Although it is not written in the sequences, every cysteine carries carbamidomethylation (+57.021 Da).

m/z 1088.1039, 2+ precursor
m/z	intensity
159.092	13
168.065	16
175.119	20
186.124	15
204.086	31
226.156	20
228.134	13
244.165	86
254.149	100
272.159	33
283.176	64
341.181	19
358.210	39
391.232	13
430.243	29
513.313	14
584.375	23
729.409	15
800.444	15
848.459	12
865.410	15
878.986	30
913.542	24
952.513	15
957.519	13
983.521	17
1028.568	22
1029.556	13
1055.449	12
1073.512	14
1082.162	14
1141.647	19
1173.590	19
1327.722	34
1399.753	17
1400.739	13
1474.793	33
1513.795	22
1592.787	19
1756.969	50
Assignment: GTIFPGKFWLDITDLLNPK, probability 45%; or GTIFPGKFWIDITDLLNPK, probability 45%
Fragment annotation (first sequence):
* 159.092 = imm W
* 186.124 = internal-GK
* 226.156 = y2-H2O
* 228.134 = internal-LN
* 244.165 = y2
* 254.149 = b3-H2O
* 272.159 = b3
* 283.176 = internal-PGK
* 341.181 = y3-NH3
* 358.210 = y3
* 430.243 = internal-FPGK
* 584.375 = y5
* 729.409 = internal-PGKFWL
* 800.444 = y7
* 848.459 = b8
* 878.986 = y15++
* 913.542 = y8
* 952.513 = y16++
* 957.519 = b17-H2O++
* 1028.568 = y9
* 1141.647 = y10
* 1327.722 = y11
* 1474.793 = y12
* 1756.969 = y15

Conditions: Organism(s): Dreissena polymorpha. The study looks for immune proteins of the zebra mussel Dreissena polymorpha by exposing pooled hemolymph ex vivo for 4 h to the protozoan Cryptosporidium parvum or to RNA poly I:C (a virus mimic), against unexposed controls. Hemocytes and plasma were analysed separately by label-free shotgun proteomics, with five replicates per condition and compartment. The sample was digested using trypsin. Recorded on Q Exactive HF.